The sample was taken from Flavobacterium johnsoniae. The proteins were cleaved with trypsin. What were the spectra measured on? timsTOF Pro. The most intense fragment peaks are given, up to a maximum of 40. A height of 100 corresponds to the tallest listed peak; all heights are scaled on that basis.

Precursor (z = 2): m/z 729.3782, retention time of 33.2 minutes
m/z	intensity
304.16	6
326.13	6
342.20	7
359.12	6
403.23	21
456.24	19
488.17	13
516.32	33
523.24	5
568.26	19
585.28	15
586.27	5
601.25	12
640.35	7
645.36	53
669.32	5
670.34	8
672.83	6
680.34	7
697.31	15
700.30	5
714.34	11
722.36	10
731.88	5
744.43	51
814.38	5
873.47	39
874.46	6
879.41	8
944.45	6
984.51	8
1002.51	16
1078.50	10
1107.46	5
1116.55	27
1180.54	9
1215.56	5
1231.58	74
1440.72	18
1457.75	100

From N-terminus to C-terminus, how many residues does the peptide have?
It contains 12 residues.

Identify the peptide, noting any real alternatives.
LIDNEEVEIVER
Probability: 0.99

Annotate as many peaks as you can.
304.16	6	y2
326.13	6	unknown
342.20	7	b3
359.12	6	internal DNE
403.23	21	y3
456.24	19	b4
488.17	13	internal DNEE
516.32	33	y4
523.24	5	unknown
568.26	19	b5-NH3
585.28	15	b5
586.27	5	unknown
601.25	12	unknown
640.35	7	unknown
645.36	53	y5
669.32	5	unknown
670.34	8	unknown
672.83	6	y11²⁺
680.34	7	unknown
697.31	15	b6-NH3
700.30	5	unknown
714.34	11	b6
722.36	10	unknown
731.88	5	unknown
744.43	51	y6
814.38	5	unknown
873.47	39	y7
874.46	6	unknown
879.41	8	unknown
944.45	6	unknown
984.51	8	y8-H2O
1002.51	16	y8
1078.50	10	unknown
1107.46	5	unknown
1116.55	27	y9
1180.54	9	unknown
1215.56	5	unknown
1231.58	74	y10
1440.72	18	unknown
1457.75	100	precursor